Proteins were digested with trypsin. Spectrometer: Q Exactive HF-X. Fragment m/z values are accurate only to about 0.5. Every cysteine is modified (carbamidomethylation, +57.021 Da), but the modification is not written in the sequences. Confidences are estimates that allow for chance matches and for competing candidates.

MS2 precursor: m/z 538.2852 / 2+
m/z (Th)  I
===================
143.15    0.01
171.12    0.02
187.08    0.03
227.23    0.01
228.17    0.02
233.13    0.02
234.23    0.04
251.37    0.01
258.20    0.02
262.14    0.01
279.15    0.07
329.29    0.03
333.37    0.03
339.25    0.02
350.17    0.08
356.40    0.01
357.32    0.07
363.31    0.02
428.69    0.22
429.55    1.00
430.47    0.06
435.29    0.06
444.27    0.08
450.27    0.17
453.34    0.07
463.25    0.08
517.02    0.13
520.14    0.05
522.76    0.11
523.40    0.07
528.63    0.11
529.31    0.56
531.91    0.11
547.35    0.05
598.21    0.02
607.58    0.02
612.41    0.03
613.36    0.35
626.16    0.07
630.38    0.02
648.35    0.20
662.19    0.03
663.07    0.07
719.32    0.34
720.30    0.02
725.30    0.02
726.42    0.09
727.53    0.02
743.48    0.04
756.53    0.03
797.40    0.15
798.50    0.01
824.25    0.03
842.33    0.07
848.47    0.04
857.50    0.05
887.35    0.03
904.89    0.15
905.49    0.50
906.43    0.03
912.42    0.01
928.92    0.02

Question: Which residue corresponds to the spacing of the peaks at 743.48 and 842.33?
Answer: A residue mass of 99.07, that of valine (V), matches the observed gap of 98.85.

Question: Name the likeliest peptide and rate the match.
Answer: GIGEATDVVSK (confident)

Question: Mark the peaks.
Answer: 234.23 -> y2, 333.37 -> y3, 547.35 -> y5, 648.35 -> y6, 719.32 -> y7, 848.47 -> y8, 905.49 -> y9, 453.34 -> y9(2+), 171.12 -> b2, 228.17 -> b3, 357.32 -> b4, 743.48 -> b8, 842.33 -> b9, 630.38 -> y6-H2O, 626.16 -> b7-H2O, 725.30 -> b8-H2O, 329.29 -> a4, 720.30 -> y7+i, 906.43 -> y9+i

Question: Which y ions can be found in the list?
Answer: y2, y3, y5, y6, y7, y8 and y9.

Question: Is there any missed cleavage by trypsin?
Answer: Missed cleavages: none.

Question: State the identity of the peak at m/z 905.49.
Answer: m/z 905.49, ion y9, the last 9 residues (GEATDVVSK), charge 1+.

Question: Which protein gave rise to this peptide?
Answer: Histidine--tRNA ligase (hisS, B1XJ88, Picosynechococcus sp.), residues 54 to 64.